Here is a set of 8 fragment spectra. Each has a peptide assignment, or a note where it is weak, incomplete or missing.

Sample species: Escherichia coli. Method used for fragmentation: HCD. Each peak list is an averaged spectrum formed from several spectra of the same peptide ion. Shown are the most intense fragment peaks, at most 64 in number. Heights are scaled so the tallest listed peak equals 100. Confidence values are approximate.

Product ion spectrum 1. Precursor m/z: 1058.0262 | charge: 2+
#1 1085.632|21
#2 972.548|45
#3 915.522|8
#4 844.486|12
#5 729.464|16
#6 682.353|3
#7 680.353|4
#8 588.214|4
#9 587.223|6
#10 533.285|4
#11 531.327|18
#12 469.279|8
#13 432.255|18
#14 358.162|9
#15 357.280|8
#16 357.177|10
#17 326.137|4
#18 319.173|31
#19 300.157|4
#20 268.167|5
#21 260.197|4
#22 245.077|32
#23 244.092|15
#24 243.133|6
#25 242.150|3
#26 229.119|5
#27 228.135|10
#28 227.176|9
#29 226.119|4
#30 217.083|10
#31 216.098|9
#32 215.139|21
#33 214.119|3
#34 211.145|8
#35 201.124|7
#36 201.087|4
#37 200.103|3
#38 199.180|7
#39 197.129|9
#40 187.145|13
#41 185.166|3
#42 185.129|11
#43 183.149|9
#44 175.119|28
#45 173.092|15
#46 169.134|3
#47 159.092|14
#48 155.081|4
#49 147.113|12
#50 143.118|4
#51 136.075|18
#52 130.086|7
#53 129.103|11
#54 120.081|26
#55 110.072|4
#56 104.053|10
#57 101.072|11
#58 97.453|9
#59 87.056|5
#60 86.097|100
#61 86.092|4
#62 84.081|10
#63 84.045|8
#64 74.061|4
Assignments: 84.045 = immonium E-H2O | 86.097 = immonium L/I | 173.092 = int(AE-CO) | 175.119 = y1 | 185.129 = int(LA) | 201.087 = int(AE) | 201.124 = int(EV-CO) | 215.139 = int(EL-CO) | 217.083 = a2 | 229.119 = int(EV) | 242.150 = int(LGA) | 243.133 = int(EL) | 244.092 = int(GAD) | 245.077 = b2 | 300.157 = int(ELG) | 319.173 = y3 | 326.137 = b3-H2O | 357.177 = int(LGAD) | 358.162 = int(N[+0.9840]EL) | 432.255 = y4 | 531.327 = y5 | 588.214 = b5 | 729.464 = y7 | 844.486 = y8 | 915.522 = y9 | 972.548 = y10 | 1085.632 = y11
Proposed sequence: DEVN[+0.9840]ELAEELGADVVVIGSR (very strong)
Calculated monoisotopic mass: 2114.0379 Da; Protein: Universal stress protein UP12 (uspG, P39177)

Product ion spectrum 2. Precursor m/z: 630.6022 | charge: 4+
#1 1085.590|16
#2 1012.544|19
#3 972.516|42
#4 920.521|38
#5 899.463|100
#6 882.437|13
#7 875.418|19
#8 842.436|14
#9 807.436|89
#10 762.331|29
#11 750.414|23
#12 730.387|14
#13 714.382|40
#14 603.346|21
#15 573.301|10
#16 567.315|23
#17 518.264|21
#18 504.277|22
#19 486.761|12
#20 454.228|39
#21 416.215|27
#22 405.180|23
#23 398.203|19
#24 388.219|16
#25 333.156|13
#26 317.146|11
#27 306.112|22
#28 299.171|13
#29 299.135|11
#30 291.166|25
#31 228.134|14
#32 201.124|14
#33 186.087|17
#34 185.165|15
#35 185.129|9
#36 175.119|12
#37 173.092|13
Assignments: 173.092 = b2 | 299.135 = b4-H2O | 317.146 = b4 | 388.219 = a5 | 398.203 = b5-H2O | 416.215 = b5 | 504.277 = y5 | 573.301 = b12²⁺ | 603.346 = y6 | 750.414 = y7 | 807.436 = y8 | 920.521 = y9 | 1085.590 = b22-NH3²⁺
Proposed sequence: ATSGVPGKFQTAIELVIGFVNGSVK (strong)
Calculated monoisotopic mass: 2518.3795 Da; Protein: ATP synthase subunit a (atpB, P0AB98)

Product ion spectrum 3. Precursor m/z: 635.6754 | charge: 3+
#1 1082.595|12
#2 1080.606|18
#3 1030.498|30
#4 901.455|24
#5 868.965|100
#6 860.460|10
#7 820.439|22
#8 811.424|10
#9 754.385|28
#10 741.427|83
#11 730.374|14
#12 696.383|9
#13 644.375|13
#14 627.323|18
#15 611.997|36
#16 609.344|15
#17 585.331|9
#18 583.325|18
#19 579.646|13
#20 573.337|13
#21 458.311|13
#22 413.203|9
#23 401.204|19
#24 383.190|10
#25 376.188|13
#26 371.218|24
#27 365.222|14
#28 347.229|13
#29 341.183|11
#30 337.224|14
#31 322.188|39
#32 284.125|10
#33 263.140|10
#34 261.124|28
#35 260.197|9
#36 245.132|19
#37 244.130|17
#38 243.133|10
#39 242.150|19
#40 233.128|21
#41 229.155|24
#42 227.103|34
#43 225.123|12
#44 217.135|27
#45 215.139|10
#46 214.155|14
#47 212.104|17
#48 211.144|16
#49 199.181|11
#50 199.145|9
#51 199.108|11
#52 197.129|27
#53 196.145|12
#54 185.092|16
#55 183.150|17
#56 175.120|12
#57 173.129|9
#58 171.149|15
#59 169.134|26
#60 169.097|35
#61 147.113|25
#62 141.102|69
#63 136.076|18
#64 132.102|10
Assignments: 141.102 = a2 | 147.113 = y1 | 169.097 = b2 | 215.139 = y4-NH3²⁺ | 260.197 = y2 | 347.229 = y3 | 376.188 = int(FEV) | 413.203 = int(PSLD) | 579.646 = y15³⁺ | 611.997 = y16³⁺ | 820.439 = y14²⁺ | 860.460 = y15-NH3²⁺ | 868.965 = y15²⁺ | 1082.595 = y9
Proposed sequence: APPSLDELFGRFEVSIK (strong)
Calculated monoisotopic mass: 1904.0044 Da

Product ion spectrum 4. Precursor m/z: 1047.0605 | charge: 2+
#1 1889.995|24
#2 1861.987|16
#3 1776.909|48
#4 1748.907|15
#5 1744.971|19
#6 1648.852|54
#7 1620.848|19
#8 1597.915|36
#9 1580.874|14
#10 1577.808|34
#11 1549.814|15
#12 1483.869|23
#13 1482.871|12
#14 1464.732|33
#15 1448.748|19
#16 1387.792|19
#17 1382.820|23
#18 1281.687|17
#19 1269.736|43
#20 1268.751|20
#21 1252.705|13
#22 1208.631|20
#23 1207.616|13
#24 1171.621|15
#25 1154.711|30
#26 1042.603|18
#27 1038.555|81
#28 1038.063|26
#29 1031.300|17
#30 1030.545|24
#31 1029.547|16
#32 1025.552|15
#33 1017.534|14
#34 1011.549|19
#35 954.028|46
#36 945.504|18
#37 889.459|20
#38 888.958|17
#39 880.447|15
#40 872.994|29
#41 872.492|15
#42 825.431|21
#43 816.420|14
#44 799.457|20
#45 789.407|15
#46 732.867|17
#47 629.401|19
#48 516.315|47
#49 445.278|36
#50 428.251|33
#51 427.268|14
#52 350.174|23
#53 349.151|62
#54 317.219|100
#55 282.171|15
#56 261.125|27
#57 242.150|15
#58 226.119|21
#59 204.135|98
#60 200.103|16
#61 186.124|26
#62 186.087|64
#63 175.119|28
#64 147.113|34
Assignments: 147.113 = y1 | 186.087 = b2 | 186.124 = y2-H2O | 200.103 = int(AQ) | 204.135 = y2 | 242.150 = int(QL) | 317.219 = y3 | 349.151 = b3 | 427.268 = y4-H2O | 428.251 = y4-NH3 | 445.278 = y4 | 516.315 = y5 | 629.401 = y6 | 732.867 = b12²⁺ | 789.407 = b13²⁺ | 799.457 = y14²⁺ | 816.420 = b14-NH3²⁺ | 872.994 = y15²⁺ | 880.447 = b15-NH3²⁺ | 888.958 = b15²⁺ | 889.459 = b15²⁺ 13C | 945.504 = b16²⁺ | 1011.549 = y17²⁺ | 1038.063 = prec-H2O²⁺ | 1038.555 = prec-NH3²⁺ | 1154.711 = y10 | 1252.705 = y11-NH3 | 1269.736 = y11 | 1382.820 = y12 | 1464.732 = b12 | 1483.869 = y13 | 1549.814 = a13 | 1577.808 = b13 | 1580.874 = y14-NH3 | 1597.915 = y14 | 1620.848 = a14 | 1648.852 = b14 | 1744.971 = y15 | 1748.907 = a15 | 1776.909 = b15 | 1861.987 = a16 | 1889.995 = b16
Proposed sequence: ANYFNTLN[+0.9840]LRQQLAQLGK (strong); or ANYFNTLNLRQQ[+0.9840]LAQLGK (very weak)
Same sequence; the site is what is uncertain.
Calculated monoisotopic mass: 2092.1065 Da; Protein: Ketol-acid reductoisomerase (NADP(+)) (ilvC, P05793)

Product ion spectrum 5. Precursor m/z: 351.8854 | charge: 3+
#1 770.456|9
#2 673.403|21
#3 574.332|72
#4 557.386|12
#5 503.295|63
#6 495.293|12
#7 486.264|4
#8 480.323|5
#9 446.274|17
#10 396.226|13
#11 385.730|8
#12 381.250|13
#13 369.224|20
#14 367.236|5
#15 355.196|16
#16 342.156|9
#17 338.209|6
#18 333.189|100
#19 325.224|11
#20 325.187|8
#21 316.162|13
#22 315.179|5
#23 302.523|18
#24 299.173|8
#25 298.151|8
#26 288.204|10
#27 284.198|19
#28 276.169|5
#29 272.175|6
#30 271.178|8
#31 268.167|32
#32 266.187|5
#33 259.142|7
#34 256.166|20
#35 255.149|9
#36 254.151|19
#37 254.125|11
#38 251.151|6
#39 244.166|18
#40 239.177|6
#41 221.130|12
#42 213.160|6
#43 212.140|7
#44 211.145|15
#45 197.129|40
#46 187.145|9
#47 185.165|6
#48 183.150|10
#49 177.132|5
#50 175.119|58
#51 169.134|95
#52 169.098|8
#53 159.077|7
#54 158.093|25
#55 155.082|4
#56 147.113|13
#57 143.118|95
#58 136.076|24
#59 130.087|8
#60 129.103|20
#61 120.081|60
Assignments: 143.118 = a2 | 158.093 = y1-NH3 | 159.077 = int(GT) | 169.134 = int(PV-CO) | 175.119 = y1 | 183.150 = int(IP-CO) | 185.165 = int(VI-CO) | 197.129 = int(PV) | 211.145 = int(IP) | 213.160 = int(VI) | 259.142 = y2-NH3 | 266.187 = b3-H2O | 268.167 = int(PVA) | 276.169 = y2 | 284.198 = b3 | 299.173 = int(AGLG) | 315.179 = y3-H2O | 316.162 = y3-NH3 | 325.187 = int(PVAG) | 333.189 = y3 | 381.250 = b4 | 385.730 = y8²⁺ | 446.274 = y4 | 480.323 = b5 | 486.264 = y5-NH3 | 495.293 = int(PVAGLG) | 503.295 = y5 | 574.332 = y6 | 673.403 = y7 | 770.456 = y8
Proposed sequence: AVIPVAGLGTR (very strong)
Calculated monoisotopic mass: 1052.6342 Da; Protein: UTP--glucose-1-phosphate uridylyltransferase (galU, P0AEP3)

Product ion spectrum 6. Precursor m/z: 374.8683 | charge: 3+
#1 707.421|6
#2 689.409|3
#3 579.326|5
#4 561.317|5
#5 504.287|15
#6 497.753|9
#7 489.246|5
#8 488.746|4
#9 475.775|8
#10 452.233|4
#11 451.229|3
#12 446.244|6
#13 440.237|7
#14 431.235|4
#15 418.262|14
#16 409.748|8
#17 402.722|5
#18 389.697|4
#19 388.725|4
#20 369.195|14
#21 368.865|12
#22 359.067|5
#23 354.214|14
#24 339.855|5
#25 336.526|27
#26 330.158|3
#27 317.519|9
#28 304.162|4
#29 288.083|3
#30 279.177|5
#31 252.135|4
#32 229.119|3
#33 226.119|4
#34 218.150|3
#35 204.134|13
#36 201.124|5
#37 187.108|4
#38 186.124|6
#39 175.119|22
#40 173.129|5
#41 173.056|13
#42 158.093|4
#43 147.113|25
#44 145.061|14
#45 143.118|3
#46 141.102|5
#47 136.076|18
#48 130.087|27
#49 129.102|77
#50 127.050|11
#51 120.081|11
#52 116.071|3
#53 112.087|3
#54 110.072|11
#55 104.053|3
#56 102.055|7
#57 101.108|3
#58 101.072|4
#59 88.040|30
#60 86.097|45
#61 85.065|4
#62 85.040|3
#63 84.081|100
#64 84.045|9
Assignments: 84.081 = immonium K-NH3 | 86.097 = immonium L/I | 88.040 = a1 | 101.108 = immonium K | 112.087 = immonium R-NH3 | 120.081 = immonium F | 129.102 = y1-H2O | 130.087 = y1-NH3 | 145.061 = a2 | 147.113 = y1 | 173.056 = b2 | 186.124 = y2-H2O | 187.108 = y2-NH3 | 204.134 = y2 | 279.177 = y7³⁺ | 288.083 = b3 | 317.519 = y8³⁺ | 330.158 = b6²⁺ | 336.526 = y9³⁺ | 354.214 = y6²⁺ | 368.865 = prec-H2O³⁺ | 369.195 = prec-NH3³⁺ | 409.748 = y7-NH3²⁺ | 418.262 = y7²⁺ | 451.229 = b8-H2O²⁺ | 475.775 = y8²⁺ | 488.746 = b9²⁺ | 489.246 = b9²⁺ 13C | 504.287 = y9²⁺ | 689.409 = y6-H2O | 707.421 = y6
Proposed sequence: DGDKSRFLGK (very strong)
Calculated monoisotopic mass: 1121.5829 Da; Protein: Enolase (eno, P0A6P9)

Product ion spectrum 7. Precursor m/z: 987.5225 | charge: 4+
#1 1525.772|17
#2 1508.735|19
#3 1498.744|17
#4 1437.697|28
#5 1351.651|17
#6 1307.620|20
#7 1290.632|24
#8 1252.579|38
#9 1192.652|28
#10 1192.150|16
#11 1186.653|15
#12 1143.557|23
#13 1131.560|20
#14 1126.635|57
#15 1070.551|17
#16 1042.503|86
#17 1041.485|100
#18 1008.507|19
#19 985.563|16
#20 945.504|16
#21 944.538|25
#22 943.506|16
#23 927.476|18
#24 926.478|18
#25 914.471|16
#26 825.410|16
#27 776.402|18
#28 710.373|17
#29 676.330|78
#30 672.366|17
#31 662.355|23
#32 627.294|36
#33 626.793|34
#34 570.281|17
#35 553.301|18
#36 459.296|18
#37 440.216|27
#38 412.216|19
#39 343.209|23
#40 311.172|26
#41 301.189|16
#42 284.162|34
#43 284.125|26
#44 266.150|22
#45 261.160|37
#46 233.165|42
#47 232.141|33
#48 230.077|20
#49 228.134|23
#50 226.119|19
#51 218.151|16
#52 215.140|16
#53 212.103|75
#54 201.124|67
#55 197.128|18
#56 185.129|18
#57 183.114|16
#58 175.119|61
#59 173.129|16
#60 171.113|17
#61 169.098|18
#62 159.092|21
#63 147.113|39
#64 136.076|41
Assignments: 147.113 = y1 | 201.124 = y2-NH3 | 218.151 = y2 | 284.125 = int(PAD) | 311.172 = int(PNV) | 440.216 = int(PADGV) | 459.296 = y4 | 553.301 = int(PADGVI) | 626.793 = b11²⁺ | 627.294 = b11²⁺ 13C | 676.330 = b12²⁺ | 710.373 = b6 | 825.410 = b7 | 944.538 = y8 | 985.563 = y18²⁺ | 1041.485 = b9 | 1042.503 = b9 13C | 1186.653 = y10 | 1192.652 = y22²⁺ | 1252.579 = b11 | 1351.651 = b12
Proposed sequence: DEVRPIDTDPNVLVMPADGVISQ[+0.9840]LGKIEEDKILQAK (weak); or DEVRPIDTDPN[+0.9840]VLVMPADGVISQLGKIEEDKILQAK (very weak)
Same sequence; the site is what is uncertain.
Protein: Phosphatidylserine decarboxylase proenzyme (psd, P0A8K1)

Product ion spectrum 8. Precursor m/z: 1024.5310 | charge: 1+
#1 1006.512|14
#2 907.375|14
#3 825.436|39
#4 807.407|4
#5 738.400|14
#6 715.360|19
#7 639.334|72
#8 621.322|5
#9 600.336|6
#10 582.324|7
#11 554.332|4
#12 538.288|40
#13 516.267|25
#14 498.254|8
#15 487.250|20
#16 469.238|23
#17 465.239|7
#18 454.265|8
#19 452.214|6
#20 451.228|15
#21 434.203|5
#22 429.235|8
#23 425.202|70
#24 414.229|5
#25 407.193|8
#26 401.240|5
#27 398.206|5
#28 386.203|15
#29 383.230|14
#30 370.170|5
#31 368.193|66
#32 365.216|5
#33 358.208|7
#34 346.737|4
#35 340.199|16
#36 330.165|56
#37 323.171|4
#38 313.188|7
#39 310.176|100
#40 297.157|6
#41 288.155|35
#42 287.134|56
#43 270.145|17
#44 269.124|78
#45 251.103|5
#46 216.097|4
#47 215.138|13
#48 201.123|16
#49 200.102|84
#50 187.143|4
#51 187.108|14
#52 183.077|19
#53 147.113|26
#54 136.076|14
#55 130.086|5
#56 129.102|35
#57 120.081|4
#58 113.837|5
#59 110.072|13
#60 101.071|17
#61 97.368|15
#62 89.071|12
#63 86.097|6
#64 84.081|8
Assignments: 84.081 = immonium K-NH3 | 86.097 = immonium L/I | 101.071 = immonium Q | 129.102 = y1-H2O | 136.076 = immonium Y | 147.113 = y1 | 187.108 = int(SV) | 187.143 = int(TL-CO) | 200.102 = b2 | 201.123 = int(VT) | 215.138 = int(TL) | 216.097 = int(QS) | 270.145 = int(SVT-H2O) | 287.134 = b3 | 288.155 = int(SVT) | 310.176 = y2 | 330.165 = int(TLD) | 358.208 = a4 | 368.193 = b4-H2O | 386.203 = b4 | 401.240 = int(SVTL) | 407.193 = y3-H2O | 425.202 = y3 | 429.235 = int(VTLD) | 469.238 = b5-H2O | 487.250 = b5 | 538.288 = y4 | 582.324 = b6-H2O | 600.336 = b6 | 621.322 = y5-H2O | 639.334 = y5 | 715.360 = b7 | 738.400 = y6 | 825.436 = y7 | 1006.512 = prec-H2O
Proposed sequence: AQSVTLDYK (very strong)
Calculated monoisotopic mass: 1023.5237 Da; Protein: Elongation factor 4 (lepA, P60785)